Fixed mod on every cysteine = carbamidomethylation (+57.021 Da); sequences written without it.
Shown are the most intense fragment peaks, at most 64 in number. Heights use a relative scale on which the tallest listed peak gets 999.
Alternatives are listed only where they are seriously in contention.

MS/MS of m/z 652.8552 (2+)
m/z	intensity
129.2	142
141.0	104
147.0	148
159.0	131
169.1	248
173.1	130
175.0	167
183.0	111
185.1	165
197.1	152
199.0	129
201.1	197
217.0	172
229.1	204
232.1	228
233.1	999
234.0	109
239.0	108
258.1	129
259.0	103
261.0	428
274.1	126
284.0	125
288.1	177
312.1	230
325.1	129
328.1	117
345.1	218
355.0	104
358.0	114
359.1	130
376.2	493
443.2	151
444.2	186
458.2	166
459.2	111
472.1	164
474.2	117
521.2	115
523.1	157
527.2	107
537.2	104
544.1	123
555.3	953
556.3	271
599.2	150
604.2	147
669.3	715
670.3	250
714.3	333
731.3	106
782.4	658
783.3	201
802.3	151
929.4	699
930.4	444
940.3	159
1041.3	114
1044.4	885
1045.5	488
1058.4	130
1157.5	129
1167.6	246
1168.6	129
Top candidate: M[Oxidation]LDFLNPILGR
ID confidence: high
Molecular formula: C59H97N15O16S
Precursor mass error: +0.0 ppm
Matched intensity: 58%
Bonds covered: 10 of 10
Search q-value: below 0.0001
From protein: Glutaredoxin (Tery_4078, Q10XD7)
Residues whose order the peaks leave open: none
Identified fragments: y1 at 175.0; y2 at 232.1; a2 at 233.1; b2 at 261.0; y3-NH3 at 328.1; y3 at 345.1; b3-H2O at 358.0; b3 at 376.2; y4 at 458.2; b4 at 523.1; y5 at 555.3; y5 M+1 at 556.3; y6 at 669.3; y6 M+1 at 670.3; y7 at 782.4; y7 M+1 at 783.3; y8 at 929.4; y8 M+1 at 930.4; y9 at 1044.4; y9 M+1 at 1045.5; y10 at 1157.5

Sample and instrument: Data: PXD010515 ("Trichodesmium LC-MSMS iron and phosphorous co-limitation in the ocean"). Organism of origin: Trichodesmium erythraeum IMS101. Conditions of this sample: strain: IMS101. The proteins were cleaved with trypsin. Tandem mass spectra were obtained on Orbitrap Fusion. Low-resolution MS/MS; allow 0.5 m/z on fragment masses.